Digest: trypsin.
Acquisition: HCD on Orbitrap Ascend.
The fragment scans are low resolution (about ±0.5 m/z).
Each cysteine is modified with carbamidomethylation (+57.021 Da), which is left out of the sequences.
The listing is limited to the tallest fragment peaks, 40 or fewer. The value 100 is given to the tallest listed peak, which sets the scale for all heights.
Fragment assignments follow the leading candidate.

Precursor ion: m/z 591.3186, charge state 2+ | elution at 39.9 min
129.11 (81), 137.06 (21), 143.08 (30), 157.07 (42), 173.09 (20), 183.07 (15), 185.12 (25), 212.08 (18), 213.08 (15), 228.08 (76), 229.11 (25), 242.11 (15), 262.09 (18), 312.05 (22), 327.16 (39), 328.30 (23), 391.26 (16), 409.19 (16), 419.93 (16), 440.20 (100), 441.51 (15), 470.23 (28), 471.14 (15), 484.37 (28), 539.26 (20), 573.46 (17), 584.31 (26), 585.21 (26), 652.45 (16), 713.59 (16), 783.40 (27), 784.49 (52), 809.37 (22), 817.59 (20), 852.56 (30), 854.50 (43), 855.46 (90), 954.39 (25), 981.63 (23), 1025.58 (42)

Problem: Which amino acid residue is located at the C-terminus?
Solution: K = lysine.

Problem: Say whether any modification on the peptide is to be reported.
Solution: Yes. The peptide carries the following: a heavy SILAC label on K11.

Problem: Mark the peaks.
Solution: {"y2 +GK[Label:13C(6)15N(2)]": 212.08, "y4 +PM": 440.20, "y5 +V": 539.26, "y6 +I": 652.45, "y6²⁺": 327.16, "y7²⁺ +E": 391.26, "y8 +A": 852.56, "y9 +E": 981.63, "y1-H2O": 137.06, "b2-H2O": 183.07, "b3-H2O": 312.05, "a2": 173.09}

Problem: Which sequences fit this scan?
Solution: VTEAEIVPMGK[Label:13C(6)15N(2)]
Chance of being right: 99%

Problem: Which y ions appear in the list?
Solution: y2, y4, y5, y6, y7, y8 and y9.